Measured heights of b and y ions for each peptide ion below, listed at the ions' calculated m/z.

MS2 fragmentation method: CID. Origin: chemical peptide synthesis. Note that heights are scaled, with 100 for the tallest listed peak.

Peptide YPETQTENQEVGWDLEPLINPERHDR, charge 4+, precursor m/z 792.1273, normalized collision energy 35
390.166;2 = b3
416.227;1 = y10(3+)
491.214;2 = b4
616.311;5 = y15(3+)
619.272;6 = b5
623.836;39 = y10(2+)
649.334;11 = y16(3+)
688.357;24 = y11(2+)
692.348;3 = y17(3+)
720.320;3 = b6
735.035;4 = y18(3+)
744.900;38 = y12(2+)
773.049;14 = y19(3+)
802.413;26 = y13(2+)
809.401;1 = y6
849.362;8 = b7
895.453;34 = y14(2+)
923.963;100 = y15(2+)
926.114;3 = y23(3+)
959.454;1 = b24(3+)
963.405;4 = b8
973.498;29 = y16(2+)
997.797;2 = b25(3+)
1001.479;1 = y25(3+)
1038.019;9 = y17(2+)
1091.464;4 = b9
1220.507;17 = b10
1223.591;1 = y20(2+)
1319.575;8 = b11
1376.596;8 = b12

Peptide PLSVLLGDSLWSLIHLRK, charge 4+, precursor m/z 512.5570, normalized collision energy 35
211.144;2 = b2
298.176;3 = b3
351.550;2 = y8(3+)
389.245;2 = y9(3+)
390.266;2 = y6(2+)
397.245;11 = b4
418.256;4 = y10(3+)
433.782;9 = y7(2+)
456.598;6 = y11(3+)
475.605;14 = y12(3+)
526.822;32 = y8(2+)
550.995;1 = y14(3+)
583.364;15 = y9(2+)
584.017;2 = y15(3+)
613.028;3 = y16(3+)
623.413;11 = b6
626.880;11 = y10(2+)
680.434;1 = b7
684.393;11 = y11(2+)
712.904;100 = y12(2+)
769.446;19 = y13(2+)
795.461;2 = b8
882.493;3 = b9

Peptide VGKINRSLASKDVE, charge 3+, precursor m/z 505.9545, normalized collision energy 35
148.060;2 = y1
247.129;5 = y2
285.192;4 = b3
334.714;6 = b6(2+)
378.230;4 = b7(2+)
381.206;2 = y7(2+)
398.276;10 = b4
434.772;14 = b8(2+)
470.290;12 = b9(2+)
490.251;19 = y4
513.806;4 = b10(2+)
559.794;40 = y10(2+)
577.283;6 = y5
577.854;21 = b11(2+)
616.336;100 = y11(2+)
635.367;41 = b12(2+)
648.320;21 = y6
668.420;3 = b6
680.383;22 = y12(2+)
684.902;37 = b13(2+)
708.894;63 = y13(2+)
761.404;3 = y7
848.436;2 = y8
868.536;1 = b8
939.573;1 = b9
1026.605;1 = b10

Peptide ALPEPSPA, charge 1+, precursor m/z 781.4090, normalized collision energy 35
371.193;29 = y4
411.224;10 = b4
595.309;13 = b6
597.288;100 = y6
692.361;2 = b7

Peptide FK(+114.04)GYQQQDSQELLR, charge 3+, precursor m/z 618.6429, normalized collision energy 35
175.119;4 = y1
201.147;4 = y3(2+)
224.121;1 = b3(2+)
288.203;21 = y2
305.653;2 = b4(2+)
329.698;8 = y5(2+)
369.682;23 = b5(2+)
373.214;13 = y6(2+)
390.214;26 = b2
401.287;32 = y3
430.727;10 = y7(2+)
433.711;44 = b6(2+)
447.235;9 = b3
494.757;18 = y8(2+)
497.741;54 = b7(2+)
530.330;63 = y4
555.254;71 = b8(2+)
558.786;27 = y9(2+)
598.770;58 = b9(2+)
610.298;35 = b4
658.388;45 = y5
662.799;17 = b10(2+)
704.347;7 = y11(2+)
727.321;25 = b11(2+)
732.857;24 = y12(2+)
738.357;52 = b5
745.420;59 = y6
783.863;31 = b12(2+)
840.405;37 = b13(2+)
853.926;7 = y13(2+)
860.447;100 = y7
866.416;23 = b6
988.506;27 = y8
994.474;8 = b7
1109.501;5 = b8
1116.564;2 = y9
1196.533;3 = b9

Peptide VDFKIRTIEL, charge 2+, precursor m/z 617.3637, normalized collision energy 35
215.103;3 = b2
261.145;2 = y2
362.171;2 = b3
374.229;1 = y3
380.229;4 = b6(2+)
430.753;2 = b7(2+)
436.782;5 = y7(2+)
475.276;2 = y4
487.295;9 = b8(2+)
490.266;2 = b4
510.316;100 = y8(2+)
551.816;26 = b9(2+)
567.830;18 = y9(2+)
603.350;19 = b5
631.377;15 = y5
744.461;27 = y6
759.451;10 = b6
860.499;8 = b7
872.556;7 = y7
973.583;11 = b8
1019.625;4 = y8
1102.625;2 = b9

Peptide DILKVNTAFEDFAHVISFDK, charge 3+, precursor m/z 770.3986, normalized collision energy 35
229.118;4 = b2
262.140;4 = y2
342.202;7 = b3
392.732;2 = b7(2+)
409.208;6 = y3
423.229;17 = y7(2+)
458.748;4 = y8(2+)
470.297;5 = b4
496.240;27 = y4
501.785;2 = b9(2+)
532.282;19 = y9(2+)
566.306;2 = b10(2+)
569.366;14 = b5
589.796;11 = y10(2+)
609.324;32 = y5
623.819;3 = b11(2+)
654.317;9 = y11(2+)
683.409;7 = b6
697.354;4 = b12(2+)
708.393;25 = y6
727.851;12 = y12(2+)
732.872;33 = b13(2+)
763.370;2 = y13(2+)
784.456;6 = b7
801.402;21 = b14(2+)
813.894;15 = y14(2+)
845.452;34 = y7
850.936;27 = b15(2+)
855.493;12 = b8
870.915;57 = y15(2+)
907.478;22 = b16(2+)
916.489;20 = y8
920.449;100 = y16(2+)
950.994;4 = b17(2+)
984.497;61 = y17(2+)
1002.562;5 = b9
1024.528;5 = b18(2+)
1041.039;33 = y18(2+)
1063.557;13 = y9
1082.042;46 = b19(2+)
1131.604;6 = b10
1178.584;14 = y10
1246.631;16 = b11
1307.627;10 = y11
1393.700;2 = b12
1454.695;8 = y12
1464.737;6 = b13
1525.732;2 = y13

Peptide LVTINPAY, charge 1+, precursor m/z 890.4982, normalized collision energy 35
314.207;3 = b3
350.171;29 = y3
427.292;4 = b4
464.214;54 = y4
541.334;100 = b5
577.298;8 = y5
638.387;16 = b6
678.346;26 = y6
709.424;40 = b7
777.414;6 = y7